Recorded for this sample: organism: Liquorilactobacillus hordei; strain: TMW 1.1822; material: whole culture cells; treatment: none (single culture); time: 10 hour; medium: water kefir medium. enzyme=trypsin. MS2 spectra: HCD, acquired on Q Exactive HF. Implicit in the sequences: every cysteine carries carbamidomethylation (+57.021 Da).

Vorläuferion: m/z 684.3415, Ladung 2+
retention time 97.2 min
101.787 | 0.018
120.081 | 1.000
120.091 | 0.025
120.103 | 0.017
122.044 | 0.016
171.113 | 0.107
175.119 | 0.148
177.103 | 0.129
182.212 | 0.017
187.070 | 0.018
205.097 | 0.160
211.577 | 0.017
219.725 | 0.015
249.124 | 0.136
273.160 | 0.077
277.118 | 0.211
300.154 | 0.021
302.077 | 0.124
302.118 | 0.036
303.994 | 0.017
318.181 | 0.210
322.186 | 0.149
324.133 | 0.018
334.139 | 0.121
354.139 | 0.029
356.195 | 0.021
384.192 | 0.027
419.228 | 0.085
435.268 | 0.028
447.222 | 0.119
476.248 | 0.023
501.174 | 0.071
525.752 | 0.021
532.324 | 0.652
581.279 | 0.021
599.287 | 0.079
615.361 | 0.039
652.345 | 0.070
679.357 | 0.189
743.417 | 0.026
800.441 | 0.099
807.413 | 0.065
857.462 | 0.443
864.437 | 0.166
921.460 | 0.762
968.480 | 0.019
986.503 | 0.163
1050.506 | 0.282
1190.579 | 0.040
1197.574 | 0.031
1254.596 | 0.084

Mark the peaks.
175.119 → y1
322.186 → y2
435.268 → y3
532.324 → y4
679.357 → y5
807.413 → y6
864.437 → y7
921.460 → y8
1050.506 → y9
525.752 → y9(2+)
1197.574 → y10
599.287 → y10(2+)
1254.596 → y11
171.113 → b2
318.181 → b3
447.222 → b4
615.361 → y5-64
743.417 → y6-64
800.441 → y7-64
857.462 → y8-64
986.503 → y9-64
419.228 → a4
652.345 → prec-64(2+)
177.103 → int GF-28
187.070 → int EG
205.097 → int GF
249.124 → int FE-28
277.118 → int FE
334.139 → int GFE
120.081 → immonium F

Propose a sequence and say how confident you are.
LGFEGGQM[Oxidation]PLFR
Certainty: 0.99

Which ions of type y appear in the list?
y1, y2, y3, y4, y5, y6, y7, y8, y9, y10 and y11.